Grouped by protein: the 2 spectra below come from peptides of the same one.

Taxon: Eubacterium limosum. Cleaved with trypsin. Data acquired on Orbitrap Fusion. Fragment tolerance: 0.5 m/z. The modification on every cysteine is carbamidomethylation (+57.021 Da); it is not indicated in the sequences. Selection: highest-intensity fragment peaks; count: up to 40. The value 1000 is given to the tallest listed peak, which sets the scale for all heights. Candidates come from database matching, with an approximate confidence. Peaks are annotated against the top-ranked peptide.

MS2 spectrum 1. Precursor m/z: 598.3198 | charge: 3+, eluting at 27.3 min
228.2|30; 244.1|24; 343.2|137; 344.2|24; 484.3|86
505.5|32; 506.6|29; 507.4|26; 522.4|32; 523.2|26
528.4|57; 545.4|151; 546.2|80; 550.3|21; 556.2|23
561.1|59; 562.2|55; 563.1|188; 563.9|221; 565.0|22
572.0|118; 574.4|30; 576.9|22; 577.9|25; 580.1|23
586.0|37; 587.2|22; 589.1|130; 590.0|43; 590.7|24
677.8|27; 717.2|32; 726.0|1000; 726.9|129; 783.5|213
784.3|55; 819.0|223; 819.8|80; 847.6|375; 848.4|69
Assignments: 589.1 [y5], 505.5 [y8²⁺ +YEK], 726.0 [y13²⁺], 783.5 [y14²⁺ +D], 819.0 [y15²⁺ +A], 847.6 [y16²⁺ +G], 228.2 [b3 +VGA], 343.2 [b4 +D], 784.3 [b9], 484.3 [y13³⁺ or y4-H2O], 590.0 [y5 isotope]
Suggested sequence: VGADPGSISYEKSIITR
Assignment confidence: high

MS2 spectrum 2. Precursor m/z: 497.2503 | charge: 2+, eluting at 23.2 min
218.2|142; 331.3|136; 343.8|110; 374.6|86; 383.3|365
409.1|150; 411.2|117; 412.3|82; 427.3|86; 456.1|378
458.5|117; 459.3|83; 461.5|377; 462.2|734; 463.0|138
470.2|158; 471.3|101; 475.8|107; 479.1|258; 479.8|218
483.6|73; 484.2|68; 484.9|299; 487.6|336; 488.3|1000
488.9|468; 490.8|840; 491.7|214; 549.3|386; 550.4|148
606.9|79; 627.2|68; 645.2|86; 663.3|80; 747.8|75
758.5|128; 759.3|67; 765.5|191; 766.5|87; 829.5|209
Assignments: 218.2 [y2 +AK], 331.3 [y3 +L], 462.2 [y4 +M], 549.3 [y5 +S], 765.5 [y7 +SE], 383.3 [y7²⁺], 663.3 [b6], 427.3 [b4-H2O], 645.2 [b6-H2O], 758.5 [b7-H2O], 829.5 [b8-H2O], 488.3 [parent-H2O²⁺], 550.4 [y5 isotope], 759.3 [b7-H2O isotope], 766.5 [y7 isotope]
Suggested sequence: EVSESMLAK
Assignment confidence: high

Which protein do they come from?
Bifunctional protein FolD (folD, A0AAC9QSF5).

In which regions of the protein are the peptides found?
EVSESMLAK (10-18), VGADPGSISYEKSIITR (40-56).

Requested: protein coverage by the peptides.
26 of the 300 residues, or 9%.